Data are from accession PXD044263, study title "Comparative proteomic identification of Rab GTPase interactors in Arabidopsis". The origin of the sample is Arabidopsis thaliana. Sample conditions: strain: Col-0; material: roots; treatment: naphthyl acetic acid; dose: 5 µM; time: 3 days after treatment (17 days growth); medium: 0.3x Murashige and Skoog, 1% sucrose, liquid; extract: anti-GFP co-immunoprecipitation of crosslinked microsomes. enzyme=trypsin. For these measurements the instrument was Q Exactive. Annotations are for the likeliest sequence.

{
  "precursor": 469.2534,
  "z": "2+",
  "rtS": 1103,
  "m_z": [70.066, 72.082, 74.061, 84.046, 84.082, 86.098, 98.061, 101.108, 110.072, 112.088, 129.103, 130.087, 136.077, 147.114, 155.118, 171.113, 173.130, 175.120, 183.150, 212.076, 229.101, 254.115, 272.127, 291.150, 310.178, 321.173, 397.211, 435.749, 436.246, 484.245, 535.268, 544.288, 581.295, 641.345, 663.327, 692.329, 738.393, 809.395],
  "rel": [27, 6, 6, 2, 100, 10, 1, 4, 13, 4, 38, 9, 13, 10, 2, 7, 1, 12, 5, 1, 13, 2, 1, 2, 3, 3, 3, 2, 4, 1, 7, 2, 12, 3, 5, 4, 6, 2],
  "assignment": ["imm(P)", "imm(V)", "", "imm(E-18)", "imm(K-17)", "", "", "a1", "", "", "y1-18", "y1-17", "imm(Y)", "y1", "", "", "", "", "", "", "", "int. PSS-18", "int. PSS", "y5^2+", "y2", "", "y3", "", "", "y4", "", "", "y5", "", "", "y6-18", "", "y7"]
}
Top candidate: KVEPSSYK (firm)
Modified residues: none; Calculated mass: 936.4916 Da; Cleavages seen: 6 of 7; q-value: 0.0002; Neutral mass: 936.492 Da; Residues the ladder does not order: V2-E3